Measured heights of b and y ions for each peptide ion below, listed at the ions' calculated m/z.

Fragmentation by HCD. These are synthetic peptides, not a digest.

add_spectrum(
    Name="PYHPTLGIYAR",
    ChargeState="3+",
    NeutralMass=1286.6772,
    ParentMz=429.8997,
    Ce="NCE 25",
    msms=[(175.119, 79, "y1"), (205.113, 76, "y3 2+"), (246.156, 106, "y2"), (261.655, 76, "y4 2+"), (298.645, 411, "b5 2+"), (355.187, 86, "b6 2+"), (383.698, 156, "b7 2+"), (398.182, 358, "b3"), (409.219, 866, "y3"), (440.240, 31, "b8 2+"), (445.758, 269, "y8 2+"), (514.288, 65, "y9 2+"), (522.303, 214, "y4"), (579.325, 1000, "y5"), (595.819, 77, "y10 2+"), (596.283, 167, "b5"), (692.409, 384, "y6"), (709.367, 55, "b6"), (766.388, 365, "b7"), (793.457, 79, "y7"), (879.472, 44, "b8"), (890.509, 74, "y8")]
)

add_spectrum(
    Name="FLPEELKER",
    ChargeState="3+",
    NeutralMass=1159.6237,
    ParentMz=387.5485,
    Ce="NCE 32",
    msms=[(175.119, 433, "y1"), (216.632, 8, "y3 2+"), (261.160, 116, "b2"), (273.174, 58, "y4 2+"), (304.162, 225, "y2"), (337.695, 20, "y5 2+"), (358.213, 37, "b3"), (402.217, 114, "y6 2+"), (432.257, 315, "y3"), (450.743, 938, "y7 2+"), (507.285, 20, "y8 2+"), (545.341, 465, "y4"), (674.383, 942, "y5"), (803.426, 1000, "y6"), (900.479, 22, "y7")]
)

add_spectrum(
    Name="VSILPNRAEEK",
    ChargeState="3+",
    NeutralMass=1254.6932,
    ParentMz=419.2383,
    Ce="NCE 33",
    msms=[(147.113, 167, "y1"), (187.108, 160, "b2"), (276.155, 120, "y2"), (300.192, 18, "b3"), (373.693, 12, "y6 2+"), (405.198, 9, "y3"), (422.220, 1000, "y7 2+"), (476.235, 14, "y4"), (478.762, 518, "y8 2+"), (535.304, 119, "y9 2+"), (578.820, 336, "y10 2+"), (632.336, 20, "y5"), (746.379, 50, "y6"), (843.432, 836, "y7"), (956.516, 148, "y8")]
)

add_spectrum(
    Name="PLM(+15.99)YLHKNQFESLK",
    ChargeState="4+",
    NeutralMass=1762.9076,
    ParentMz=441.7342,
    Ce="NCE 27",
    msms=[(147.113, 635, "y1"), (211.144, 188, "b2"), (260.197, 166, "y2"), (347.229, 656, "y3"), (358.180, 282, "b3"), (377.537, 138, "y9 3+"), (381.199, 78, "b9 3+"), (430.222, 122, "b10 3+"), (433.224, 309, "y7 2+"), (450.244, 91, "b7 2+"), (473.236, 133, "b11 3+"), (476.271, 807, "y4"), (497.272, 492, "y8 2+"), (502.247, 202, "b12 3+"), (507.266, 110, "b8 2+"), (518.598, 329, "y12 3+"), (521.243, 379, "b4"), (556.292, 986, "y13 3+"), (565.801, 1000, "y9 2+"), (571.295, 186, "b9 2+"), (622.343, 211, "y10 2+"), (623.340, 392, "y5"), (634.327, 114, "b5"), (644.829, 73, "b10 2+"), (703.875, 263, "y11 2+"), (709.350, 63, "b11 2+"), (752.866, 257, "b12 2+"), (777.393, 130, "y12 2+"), (865.441, 89, "y7")]
)

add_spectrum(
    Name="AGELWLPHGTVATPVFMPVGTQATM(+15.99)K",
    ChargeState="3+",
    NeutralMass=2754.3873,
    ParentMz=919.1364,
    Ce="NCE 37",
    msms=[(129.066, 155, "b2"), (147.113, 100, "y1"), (258.108, 515, "b3"), (294.148, 153, "y2"), (371.193, 266, "b4"), (395.196, 234, "y3"), (466.233, 275, "y4"), (474.745, 238, "y9 2+"), (531.772, 29, "b10 2+"), (540.265, 62, "y10 2+"), (557.272, 300, "b5"), (581.306, 54, "b11 2+"), (594.292, 105, "y5"), (616.825, 36, "b12 2+"), (667.349, 42, "b13 2+"), (670.356, 374, "b6"), (695.339, 94, "y6"), (715.875, 56, "b14 2+"), (752.361, 530, "y7"), (765.409, 20, "b15 2+"), (767.409, 27, "b7"), (851.429, 162, "y8"), (904.464, 110, "b17 2+"), (904.468, 110, "b8"), (948.482, 1000, "y9"), (961.489, 58, "b9"), (1043.527, 23, "y20 2+"), (1062.537, 170, "b10"), (1079.522, 117, "y10"), (1161.605, 148, "b11"), (1226.591, 118, "y11"), (1232.642, 202, "b12"), (1333.690, 245, "b13"), (1422.712, 33, "y13"), (1529.811, 77, "b15"), (1676.880, 26, "b16")]
)

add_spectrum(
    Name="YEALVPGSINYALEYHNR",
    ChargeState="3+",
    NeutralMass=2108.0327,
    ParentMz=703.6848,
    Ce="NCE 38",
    msms=[(175.119, 111, "y1"), (289.162, 115, "y2"), (293.113, 1000, "b2"), (364.150, 878, "b3"), (426.221, 151, "y3"), (477.234, 91, "b4"), (533.259, 24, "y8 2+"), (589.284, 372, "y4"), (590.281, 93, "y9 2+"), (718.327, 258, "y5"), (718.849, 25, "y12 2+"), (767.376, 123, "y13 2+"), (817.409, 9, "b8"), (831.411, 340, "y6"), (902.448, 555, "y7"), (1065.511, 294, "y8"), (1179.554, 391, "y9"), (1292.638, 73, "y10"), (1436.692, 88, "y12"), (1533.745, 90, "y13")]
)